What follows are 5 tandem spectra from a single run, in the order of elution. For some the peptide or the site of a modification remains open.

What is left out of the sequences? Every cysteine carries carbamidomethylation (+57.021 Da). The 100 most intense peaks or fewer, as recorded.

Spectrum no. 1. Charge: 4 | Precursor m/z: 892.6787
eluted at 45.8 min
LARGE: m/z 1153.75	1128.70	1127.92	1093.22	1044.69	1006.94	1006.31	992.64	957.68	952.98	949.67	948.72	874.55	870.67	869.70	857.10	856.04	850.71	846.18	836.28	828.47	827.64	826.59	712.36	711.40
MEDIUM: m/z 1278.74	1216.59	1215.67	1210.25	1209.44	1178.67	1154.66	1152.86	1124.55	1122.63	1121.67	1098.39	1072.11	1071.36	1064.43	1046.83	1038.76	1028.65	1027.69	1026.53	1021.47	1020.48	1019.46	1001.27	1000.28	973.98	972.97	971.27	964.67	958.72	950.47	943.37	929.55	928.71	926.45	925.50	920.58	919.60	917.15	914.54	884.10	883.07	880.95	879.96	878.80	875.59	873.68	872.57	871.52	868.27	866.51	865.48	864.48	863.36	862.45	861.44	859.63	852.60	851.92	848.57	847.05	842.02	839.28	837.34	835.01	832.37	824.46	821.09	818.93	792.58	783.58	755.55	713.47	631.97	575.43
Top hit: SVSYNPQHVHIYSASWGPDDDGKTVDGPAPLTR picked at isotope +1 [65%] / SVSYN[+0.9840]PQHVHIYSASWGPDDDGKTVDGPAPLTR [10%] / SVSYNPQ[+0.9840]HVHIYSASWGPDDDGKTVDGPAPLTR [5%]
What each peak is, taking the likeliest candidate: 711.40 [y7], 826.59 [y8], 925.50 [y9], 1026.53 [y10], 827.64 [y16^2], 856.04 [y17^2], 992.64 [y19^2], 1127.92 [y31^3], 575.43 [b10^2], 631.97 [b11^2], 792.58 [b14^2], 957.68 [b17^2], 1178.67 [b21^2], 952.98 [b26^3], 1006.31 [b18^2 or y28^3], 712.36 [y7 isotope], 1027.69 [y10 isotope]

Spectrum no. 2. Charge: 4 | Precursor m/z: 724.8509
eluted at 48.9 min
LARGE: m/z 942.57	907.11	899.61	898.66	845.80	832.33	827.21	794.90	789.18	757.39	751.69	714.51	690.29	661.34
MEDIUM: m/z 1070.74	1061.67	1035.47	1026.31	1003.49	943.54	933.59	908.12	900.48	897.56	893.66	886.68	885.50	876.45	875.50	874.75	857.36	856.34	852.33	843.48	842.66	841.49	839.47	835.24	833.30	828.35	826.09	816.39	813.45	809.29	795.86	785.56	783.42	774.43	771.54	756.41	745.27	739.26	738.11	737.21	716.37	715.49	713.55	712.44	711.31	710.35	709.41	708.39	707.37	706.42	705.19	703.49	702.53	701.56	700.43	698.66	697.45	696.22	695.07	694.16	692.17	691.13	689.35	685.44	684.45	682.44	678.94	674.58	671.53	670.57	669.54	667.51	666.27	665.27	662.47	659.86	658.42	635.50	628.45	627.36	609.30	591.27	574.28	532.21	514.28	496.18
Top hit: SIEALLEAGQAQDTQASHAEANQQQTR picked at isotope +1 [85%]
What each peak is: 532.21 [y4], 774.43 [y6], 785.56 [y14^2], 907.11 [y16^2], 942.57 [y17^2], 1070.74 [y20^2], 794.90 [y22^3], 627.36 [b6], 714.51 [b14^2], 514.28 [b5 or y4-H2O], 756.41 [b7 or y6-H2O], 757.39 [y21^3 or y6-NH3], 1061.67 [b21^2 or y20-H2O^2]

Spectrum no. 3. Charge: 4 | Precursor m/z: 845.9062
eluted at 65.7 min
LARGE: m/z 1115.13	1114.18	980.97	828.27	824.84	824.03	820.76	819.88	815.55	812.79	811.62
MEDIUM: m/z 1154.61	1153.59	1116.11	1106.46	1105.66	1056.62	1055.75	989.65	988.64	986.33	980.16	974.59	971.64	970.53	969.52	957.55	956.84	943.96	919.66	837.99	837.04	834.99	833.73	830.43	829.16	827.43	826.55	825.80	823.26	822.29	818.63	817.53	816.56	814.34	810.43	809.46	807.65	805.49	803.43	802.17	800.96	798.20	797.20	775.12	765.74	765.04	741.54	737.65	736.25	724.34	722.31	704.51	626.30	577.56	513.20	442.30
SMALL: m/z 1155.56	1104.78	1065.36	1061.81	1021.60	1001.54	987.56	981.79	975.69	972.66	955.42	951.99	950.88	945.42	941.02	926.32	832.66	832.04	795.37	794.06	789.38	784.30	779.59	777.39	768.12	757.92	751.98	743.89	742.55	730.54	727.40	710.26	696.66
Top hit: SGTHTLPVEQGDMQGHFSMSVPVESDIAPVAR picked at isotope +1 [85%]
What each peak is: 442.30 [y4], 513.20 [y5], 626.30 [y6], 828.27 [y8], 957.55 [y9], 1153.59 [y11], 955.42 [b18^2], 1114.18 [b21^2], 741.54 [y7 or b14^2]

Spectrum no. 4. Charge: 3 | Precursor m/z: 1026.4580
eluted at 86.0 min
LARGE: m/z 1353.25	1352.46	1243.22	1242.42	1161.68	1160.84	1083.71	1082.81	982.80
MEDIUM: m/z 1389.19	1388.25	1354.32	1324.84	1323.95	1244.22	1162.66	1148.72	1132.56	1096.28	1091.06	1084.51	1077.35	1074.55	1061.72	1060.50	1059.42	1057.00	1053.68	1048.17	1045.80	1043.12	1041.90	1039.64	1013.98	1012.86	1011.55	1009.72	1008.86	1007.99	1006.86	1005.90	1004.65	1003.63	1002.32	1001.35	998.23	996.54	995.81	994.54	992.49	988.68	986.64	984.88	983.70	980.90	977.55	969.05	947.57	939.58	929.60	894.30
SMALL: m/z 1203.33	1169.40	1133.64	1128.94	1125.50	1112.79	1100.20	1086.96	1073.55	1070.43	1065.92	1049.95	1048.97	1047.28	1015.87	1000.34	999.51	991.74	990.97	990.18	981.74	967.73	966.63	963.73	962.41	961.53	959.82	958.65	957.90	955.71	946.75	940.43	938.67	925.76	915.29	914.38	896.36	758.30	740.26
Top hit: NGMAGYYGVSLADWVCLAQHESN[+0.9840]YNTR [30%] / NGMAGYYGVSLADWVCLAQ[+0.9840]HESNYNTR [25%] / NGMAGYYGVSLADWVCLAQHESNYN[+0.9840]TR [20%] / N[+0.9840]GMAGYYGVSLADWVCLAQHESNYNTR [5%]
Too few site-determining ions to place the modification firmly.
What each peak is, taking the likeliest candidate: 947.57 [y15^2], 982.80 [y16^2], 1039.64 [y17^2], 1082.81 [y18^2], 1160.84 [y20^2], 1242.42 [y21^2], 1352.46 [y23^2], 1388.25 [y24^2], 929.60 [b17^2], 1132.56 [y19^2 or y9-NH3]

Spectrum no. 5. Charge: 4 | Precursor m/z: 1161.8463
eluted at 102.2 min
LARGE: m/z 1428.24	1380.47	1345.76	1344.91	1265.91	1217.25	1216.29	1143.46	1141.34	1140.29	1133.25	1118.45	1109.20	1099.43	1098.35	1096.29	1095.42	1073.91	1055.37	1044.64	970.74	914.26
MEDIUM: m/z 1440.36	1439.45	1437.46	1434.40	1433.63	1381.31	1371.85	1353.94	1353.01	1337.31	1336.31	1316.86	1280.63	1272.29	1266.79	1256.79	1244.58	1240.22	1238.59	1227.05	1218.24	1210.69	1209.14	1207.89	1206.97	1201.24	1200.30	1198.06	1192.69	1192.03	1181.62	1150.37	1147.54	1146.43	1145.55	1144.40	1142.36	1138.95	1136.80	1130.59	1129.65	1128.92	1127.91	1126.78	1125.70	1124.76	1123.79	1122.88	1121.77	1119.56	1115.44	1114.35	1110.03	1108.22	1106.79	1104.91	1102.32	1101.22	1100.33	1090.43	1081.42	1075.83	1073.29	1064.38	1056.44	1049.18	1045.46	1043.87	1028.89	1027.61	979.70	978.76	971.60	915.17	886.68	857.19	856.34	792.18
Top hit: TNIPFLQNVLNNQQFLAGTVDTQFIDENPELFQLRPAQNR picked at isotope +1 [15%] / TNIPFLQNVLNNQQFLAGTVDTQFIDENPELFQLRPAQN[+0.9840]R [15%] / TNIPFLQNVLNNQQFLAGTVDTQFIDEN[+0.9840]PELFQLRPAQNR [15%] / TNIPFLQNVLNNQQFLAGTVDTQFIDENPELFQ[+0.9840]LRPAQNR [5%]
What each peak is, taking the likeliest candidate: 1129.65 [y9], 970.74 [y16^2], 1216.29 [y20^2], 1265.91 [y21^2], 1344.91 [y23^2], 1380.47 [y24^2], 1027.61 [b9]

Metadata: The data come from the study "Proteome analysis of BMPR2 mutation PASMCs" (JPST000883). Source organism: Mus musculus. Proteolysis: trypsin. Instrument | Orbitrap Fusion ETD. Expect fragment mass errors of up to 0.5 m/z.